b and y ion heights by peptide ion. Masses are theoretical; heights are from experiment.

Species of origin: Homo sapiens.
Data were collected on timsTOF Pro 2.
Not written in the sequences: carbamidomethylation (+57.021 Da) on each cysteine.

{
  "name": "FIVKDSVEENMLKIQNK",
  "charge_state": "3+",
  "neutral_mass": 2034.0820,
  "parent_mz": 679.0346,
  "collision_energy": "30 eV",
  "ms2": {"261.160": [60.4, "b2"], "581.293": [93.4, "b10++"], "673.361": [100.0, "y11++"], "690.382": [50.5, "b6"], "767.403": [83.5, "b13++"], "774.390": [51.7, "y13++"], "823.945": [43.9, "b14++"], "887.972": [39.6, "y15++"], "887.974": [27.5, "b15++"], "1161.579": [65.9, "b10"]}
}

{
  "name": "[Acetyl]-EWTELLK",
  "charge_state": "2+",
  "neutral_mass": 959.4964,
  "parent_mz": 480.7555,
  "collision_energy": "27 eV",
  "ms2": {"260.197": [41.8, "y2"], "358.140": [50.0, "b2"], "373.281": [62.0, "y3"], "459.187": [11.5, "b3"], "502.324": [25.5, "y4"], "588.230": [79.8, "b4"], "603.371": [69.7, "y5"], "701.314": [100.0, "b5"], "814.398": [20.2, "b6"]}
}

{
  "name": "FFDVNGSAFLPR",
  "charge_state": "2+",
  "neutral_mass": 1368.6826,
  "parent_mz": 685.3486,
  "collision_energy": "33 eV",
  "ms2": {"272.172": [71.6, "y2"], "295.144": [56.8, "b2"], "385.256": [46.3, "y3"], "410.171": [100.0, "b3"], "509.239": [52.6, "b4"], "532.324": [46.3, "y4"], "603.361": [51.6, "y5"], "680.304": [61.0, "b6"], "690.393": [70.5, "y6"], "747.415": [53.7, "y7"], "985.441": [36.8, "b9"]}
}

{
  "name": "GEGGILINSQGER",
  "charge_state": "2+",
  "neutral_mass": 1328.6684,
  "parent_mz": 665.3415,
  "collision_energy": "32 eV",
  "ms2": {"301.114": [21.5, "b4"], "361.183": [40.2, "y3"], "414.198": [16.1, "b5"], "489.242": [28.3, "y4"], "527.282": [21.5, "b6"], "576.274": [18.0, "y5"], "640.366": [8.8, "b7"], "690.317": [19.5, "y6"], "803.401": [14.6, "y7"], "841.441": [10.3, "b9"], "916.485": [100.0, "y8"], "1029.569": [3.8, "y9"]}
}